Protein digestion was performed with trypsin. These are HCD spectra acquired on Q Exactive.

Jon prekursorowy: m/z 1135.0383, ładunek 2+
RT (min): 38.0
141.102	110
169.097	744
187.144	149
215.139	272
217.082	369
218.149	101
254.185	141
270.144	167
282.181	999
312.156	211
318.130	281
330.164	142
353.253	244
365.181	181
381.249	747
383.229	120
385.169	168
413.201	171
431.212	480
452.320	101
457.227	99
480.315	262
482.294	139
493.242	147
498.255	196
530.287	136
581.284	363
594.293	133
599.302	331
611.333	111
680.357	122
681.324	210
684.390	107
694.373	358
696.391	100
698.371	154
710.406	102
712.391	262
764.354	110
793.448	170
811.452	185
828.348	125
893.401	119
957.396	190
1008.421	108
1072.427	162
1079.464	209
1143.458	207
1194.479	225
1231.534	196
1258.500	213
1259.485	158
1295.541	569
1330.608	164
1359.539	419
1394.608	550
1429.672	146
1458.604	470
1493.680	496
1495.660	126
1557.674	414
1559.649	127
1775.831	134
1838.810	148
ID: LTDTPAIVVTDADEM(+15.99)STQM(+15.99)AK (prob. 99%)
Elemental formula: C93H157N23O38S2
Monoisotopic mass: 2268.0501 Da
Precursor error: +5.2 ppm
Bond coverage: 17 of 20
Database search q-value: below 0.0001
Precursor neutral mass: 2268.062 Da
Assigned peaks:
* 187.144 = a2
* 215.139 = b2
* 218.149 = y2
* 270.144 = TPA internal
* 282.181 = PAI internal
* 312.156 = b3-H2O
* 318.130 = TDT internal
* 330.164 = b3
* 365.181 = y3
* 381.249 = PAIV internal
* 383.229 = TPAI internal
* 385.169 = DTPA internal
* 413.201 = b4-H2O
* 431.212 = b4
* 480.315 = PAIVV internal
* 493.242 = y4
* 581.284 = b6-H2O
* 594.293 = y5
* 599.302 = b6
* 681.324 = y6
* 684.390 = a7
* 694.373 = b7-H2O
* 712.391 = b7
* 764.354 = y7-CH4SO
* 793.448 = b8-H2O
* 811.452 = b8
* 828.348 = y7
* 893.401 = y8-CH4SO
* 957.396 = y8
* 1008.421 = y9-CH4SO
* 1072.427 = y9
* 1079.464 = y10-CH4SO
* 1143.458 = y10
* 1258.500 = y11
* 1295.541 = y12-CH4SO
* 1359.539 = y12
* 1394.608 = y13-CH4SO
* 1458.604 = y13
* 1493.680 = y14-CH4SO
* 1557.674 = y14